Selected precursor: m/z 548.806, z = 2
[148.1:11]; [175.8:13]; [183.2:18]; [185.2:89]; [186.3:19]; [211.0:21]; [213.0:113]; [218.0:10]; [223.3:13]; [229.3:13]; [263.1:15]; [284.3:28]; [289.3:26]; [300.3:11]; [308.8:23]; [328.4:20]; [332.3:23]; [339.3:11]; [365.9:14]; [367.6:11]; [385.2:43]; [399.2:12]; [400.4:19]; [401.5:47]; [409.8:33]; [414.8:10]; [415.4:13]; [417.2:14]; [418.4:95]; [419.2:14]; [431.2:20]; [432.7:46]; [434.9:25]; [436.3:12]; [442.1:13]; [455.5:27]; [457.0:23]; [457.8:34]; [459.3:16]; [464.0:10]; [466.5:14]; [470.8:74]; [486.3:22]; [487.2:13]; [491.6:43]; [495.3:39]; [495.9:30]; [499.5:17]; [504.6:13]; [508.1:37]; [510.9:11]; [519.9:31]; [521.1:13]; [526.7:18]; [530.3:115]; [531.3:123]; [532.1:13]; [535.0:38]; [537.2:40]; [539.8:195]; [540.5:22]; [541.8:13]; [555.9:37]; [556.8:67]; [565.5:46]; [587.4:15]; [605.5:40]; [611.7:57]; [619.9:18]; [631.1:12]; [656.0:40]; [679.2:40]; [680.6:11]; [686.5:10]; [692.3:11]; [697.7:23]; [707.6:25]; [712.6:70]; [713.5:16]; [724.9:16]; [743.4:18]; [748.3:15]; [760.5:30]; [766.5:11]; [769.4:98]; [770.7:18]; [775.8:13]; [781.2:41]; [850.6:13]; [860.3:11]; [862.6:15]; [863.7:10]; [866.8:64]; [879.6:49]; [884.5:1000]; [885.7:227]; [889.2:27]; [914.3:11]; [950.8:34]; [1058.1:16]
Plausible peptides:
* VIDGFFSLAK: secure, 99%
Formula: C53H81N11O14
Calculated mass: 1095.5964 Da
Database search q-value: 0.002
Neutral mass: 1095.597 Da
Stretches of unproven order: V1-I2, S7-L8, A9-K10
What each peak is:
185.2,a2
213.0,b2
385.2,b4
418.4,y4
419.2,y4 isotope
539.8,parent-H2O 2+
565.5,y5
679.2,b6
712.6,y6
713.5,y6 isotope
769.4,y7
879.6,b8
884.5,y8
885.7,y8 isotope

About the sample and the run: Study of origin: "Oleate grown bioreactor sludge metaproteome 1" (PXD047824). Conditions of this sample: organism: bioreactor sludge microbial community; material: anaerobic bioreactor sludge; treatment: oleate (C18:1); medium: oleate; extract: SDS-PAGE gel fraction, trypsin digest; method: nanoLC-MS/MS, LTQ-Orbitrap. The proteins were cleaved with trypsin. Fragment ions were generated by CID. Fragment tolerance: 0.5 m/z.